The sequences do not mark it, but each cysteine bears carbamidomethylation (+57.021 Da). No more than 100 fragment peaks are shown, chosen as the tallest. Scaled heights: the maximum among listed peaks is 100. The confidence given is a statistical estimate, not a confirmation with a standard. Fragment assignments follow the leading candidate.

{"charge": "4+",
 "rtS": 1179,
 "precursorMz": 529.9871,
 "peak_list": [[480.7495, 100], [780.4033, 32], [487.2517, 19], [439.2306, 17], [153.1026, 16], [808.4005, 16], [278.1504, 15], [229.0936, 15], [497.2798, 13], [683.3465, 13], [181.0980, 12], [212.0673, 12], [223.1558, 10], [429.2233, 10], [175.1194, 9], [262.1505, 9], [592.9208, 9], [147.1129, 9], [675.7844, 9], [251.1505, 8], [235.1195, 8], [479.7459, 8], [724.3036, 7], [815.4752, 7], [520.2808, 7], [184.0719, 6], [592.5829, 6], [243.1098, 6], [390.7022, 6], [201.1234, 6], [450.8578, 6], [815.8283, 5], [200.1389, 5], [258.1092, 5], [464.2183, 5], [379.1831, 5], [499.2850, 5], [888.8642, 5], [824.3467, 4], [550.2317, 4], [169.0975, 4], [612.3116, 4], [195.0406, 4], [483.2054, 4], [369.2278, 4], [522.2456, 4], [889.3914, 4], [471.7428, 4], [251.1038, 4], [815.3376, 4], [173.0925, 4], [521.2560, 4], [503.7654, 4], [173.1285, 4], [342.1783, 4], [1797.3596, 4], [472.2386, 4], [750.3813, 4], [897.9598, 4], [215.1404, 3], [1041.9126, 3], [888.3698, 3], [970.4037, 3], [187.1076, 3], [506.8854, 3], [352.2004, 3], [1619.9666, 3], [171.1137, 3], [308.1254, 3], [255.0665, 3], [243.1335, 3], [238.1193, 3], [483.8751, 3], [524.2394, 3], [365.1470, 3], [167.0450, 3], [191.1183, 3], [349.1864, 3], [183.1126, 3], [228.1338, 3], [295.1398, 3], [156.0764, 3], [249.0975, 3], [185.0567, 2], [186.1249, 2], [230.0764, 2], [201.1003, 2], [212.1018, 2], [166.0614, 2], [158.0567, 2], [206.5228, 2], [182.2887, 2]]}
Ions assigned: 147.1129 = y1, 487.2517 = y4, 970.4037 = y8, 675.7844 = y11^2+, 450.8578 = y11^3+, 724.3036 = y12^2+, 483.2054 = y12^3+, 506.8854 = y13^3+, 824.3467 = y14^2+, 888.3698 = y16^2+, 592.5829 = y16^3+, 229.0936 = b2, 342.1783 = b3, 815.8283 = b15^2+, 815.3376 = y14-H2O^2+, 212.0673 = b2-NH3, 201.1003 = a2, 592.9208 = y16^3+ M+1, 888.8642 = y16^2+ M+1
ID: NNLGAEAPHQN[Deamidated]GECHPNEK 0.90; or NNLGAEAPHQ[Deamidated]NGECHPNEK 0.10
Same sequence; the site is what is uncertain.
Elemental formula: C85H129N29O33S
Mass error: +7.8 ppm
Share of listed intensity explained: 20%
Taxon: Mus musculus
Order not shown by the fragments: G4-A5, H9-N11, G12-H15, P16-E18

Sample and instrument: Species of origin: Mus musculus. Sample details: material: brain tryptic digest; dose: 100 ng peptide injected. Proteins were proteolysed with trypsin. Note that the data were acquired on Q Exactive with HCD fragmentation.